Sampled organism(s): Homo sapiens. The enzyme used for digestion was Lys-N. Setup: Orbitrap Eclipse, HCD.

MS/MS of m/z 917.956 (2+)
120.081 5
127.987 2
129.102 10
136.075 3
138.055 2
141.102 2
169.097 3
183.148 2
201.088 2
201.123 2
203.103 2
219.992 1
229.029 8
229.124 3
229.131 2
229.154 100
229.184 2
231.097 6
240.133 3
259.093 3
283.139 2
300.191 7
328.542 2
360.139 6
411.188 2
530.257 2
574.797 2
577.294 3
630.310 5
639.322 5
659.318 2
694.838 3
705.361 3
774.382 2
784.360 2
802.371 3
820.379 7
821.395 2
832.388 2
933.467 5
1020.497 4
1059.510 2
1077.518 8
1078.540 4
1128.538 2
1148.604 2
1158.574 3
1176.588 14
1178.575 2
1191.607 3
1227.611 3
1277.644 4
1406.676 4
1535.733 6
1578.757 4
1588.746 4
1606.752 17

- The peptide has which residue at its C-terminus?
  L/I = leucine or isoleucine.

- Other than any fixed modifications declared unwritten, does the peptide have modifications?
  Yes, this peptide carries deamidation on N5.

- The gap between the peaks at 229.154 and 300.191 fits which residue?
  The difference is 71.037, which corresponds to alanine (A), residue mass 71.037.

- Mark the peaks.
  120.08 immonium F, 141.10 internal AP-CO, 169.10 internal AP, 201.09 internal EA, 201.12 internal LS, 203.10 internal TE-CO, 229.15 y2, 231.10 internal TE, 259.09 internal EE, 300.19 y3, 360.14 internal TEE, 530.26 b11-H2O++, 577.29 b5, 630.31 b13-H2O++, 639.32 b13++, 659.32 y6, 694.84 b14-H2O++, 705.36 b7, 802.37 b8-H2O, 820.38 b8, 933.47 b9, 1020.50 b10, 1059.51 b11-H2O, 1077.52 b11, 1158.57 b12-H2O, 1176.59 b12, 1277.64 b13, 1406.68 b14, 1535.73 b15, 1578.76 a16, 1588.75 b16-H2O, 1606.75 b16

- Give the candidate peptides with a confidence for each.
  * KVFSN[Deamidated]GADLSGVTEEAPL - 95%

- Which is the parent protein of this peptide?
  Alpha-1-antitrypsin (SERPINA1, P01009), residues 334 to 351.

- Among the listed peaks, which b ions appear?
  b5, b7, b8, b9, b10, b11, b12, b13, b14, b15 and b16.

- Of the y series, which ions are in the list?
  y2, y3 and y6.

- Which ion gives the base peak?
  That's y2 at m/z 229.154, in other words the last 2 residues (PL), charge 1+.